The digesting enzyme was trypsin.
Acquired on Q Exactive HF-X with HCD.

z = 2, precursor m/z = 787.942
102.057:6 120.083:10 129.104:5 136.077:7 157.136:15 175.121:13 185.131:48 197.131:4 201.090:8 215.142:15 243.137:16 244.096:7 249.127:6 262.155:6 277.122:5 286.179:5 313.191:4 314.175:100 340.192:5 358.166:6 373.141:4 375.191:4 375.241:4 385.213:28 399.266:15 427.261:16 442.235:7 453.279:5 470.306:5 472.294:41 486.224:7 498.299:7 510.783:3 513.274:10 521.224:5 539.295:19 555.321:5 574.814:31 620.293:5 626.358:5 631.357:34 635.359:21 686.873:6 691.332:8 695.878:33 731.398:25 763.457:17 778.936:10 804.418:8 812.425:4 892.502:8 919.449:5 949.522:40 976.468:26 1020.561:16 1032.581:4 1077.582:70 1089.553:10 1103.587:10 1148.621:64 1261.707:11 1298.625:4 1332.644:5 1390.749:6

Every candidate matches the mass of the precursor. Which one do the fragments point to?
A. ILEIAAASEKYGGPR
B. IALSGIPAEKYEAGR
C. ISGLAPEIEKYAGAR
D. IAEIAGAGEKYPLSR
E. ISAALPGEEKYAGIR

D (IAEIAGAGEKYPLSR). Matched ions (b and y): 2 for A, 5 for B, 2 for C, 27 for D and 2 for E.

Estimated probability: 0.99
Identified fragments: b3 at 314.18, y10 at 1077.58, y11 at 1148.62, b2 at 185.13, y4 at 472.29, y8 at 949.52, y12^2 at 631.36, y13^2 at 695.88, y11^2 at 574.81, AEIA internal at 385.21, y14^2 at 731.40, y5 at 635.36, y10^2 at 539.30, y6 at 763.46, EI internal at 243.14, y9 at 1020.56, b4 at 427.26, EI-CO internal at 215.14, a2 at 157.14, a4 at 399.27, y1 at 175.12, y12 at 1261.71, precursor-H2O^2 at 778.94, b11 at 1103.59, AE internal at 201.09, y7 at 892.50, imm. Y at 136.08, b5 at 498.30, y13-H2O^2 at 686.87, imm. E at 102.06, y2 at 262.16, y13 at 1390.75, b6 at 555.32, a3 at 286.18, b7 at 626.36, a5 at 470.31, y3 at 375.24, IAGA internal at 313.19, b9 at 812.43, y9^2 at 510.78